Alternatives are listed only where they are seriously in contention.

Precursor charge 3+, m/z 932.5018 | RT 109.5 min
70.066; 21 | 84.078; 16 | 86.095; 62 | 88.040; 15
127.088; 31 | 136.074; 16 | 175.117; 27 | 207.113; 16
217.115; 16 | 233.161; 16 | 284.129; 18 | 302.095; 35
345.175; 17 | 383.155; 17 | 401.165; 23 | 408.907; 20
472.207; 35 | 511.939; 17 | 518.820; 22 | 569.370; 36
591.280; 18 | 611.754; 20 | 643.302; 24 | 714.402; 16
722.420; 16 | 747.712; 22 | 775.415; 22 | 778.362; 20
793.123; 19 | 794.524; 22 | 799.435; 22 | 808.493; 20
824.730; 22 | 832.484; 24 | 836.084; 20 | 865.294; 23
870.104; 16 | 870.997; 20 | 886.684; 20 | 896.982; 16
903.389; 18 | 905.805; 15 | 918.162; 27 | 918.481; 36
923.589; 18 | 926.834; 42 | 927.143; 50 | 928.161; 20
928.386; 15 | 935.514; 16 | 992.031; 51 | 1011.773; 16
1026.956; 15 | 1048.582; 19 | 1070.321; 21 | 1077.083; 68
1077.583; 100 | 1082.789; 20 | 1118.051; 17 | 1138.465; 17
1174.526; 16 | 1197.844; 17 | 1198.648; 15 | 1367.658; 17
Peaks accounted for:
175.117  y1 +R
569.370  y5
794.524  y7 +PK
518.820  y9(2+) +EI
992.031  y17(2+)
1048.582  y18(2+) +I
1077.083  y19(2+) +G
302.095  b3 +GDE
401.165  b4 +V
472.207  b5 +A
643.302  b6 +K(carb)
383.155  b4-18
70.066  imm P
86.095  imm L/I
88.040  imm D
1077.583  y19(2+) iso1
Top candidate: GDEVAK(carb)GINEALEQFDEIPKPVVVR - uncertain, 40%; else other - uncertain, 60%
Neutral mass: 2794.484 Da

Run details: Taxonomy: Haloferax mediterranei ATCC 33500. The proteins were cleaved with trypsin. Fragmentation by CID.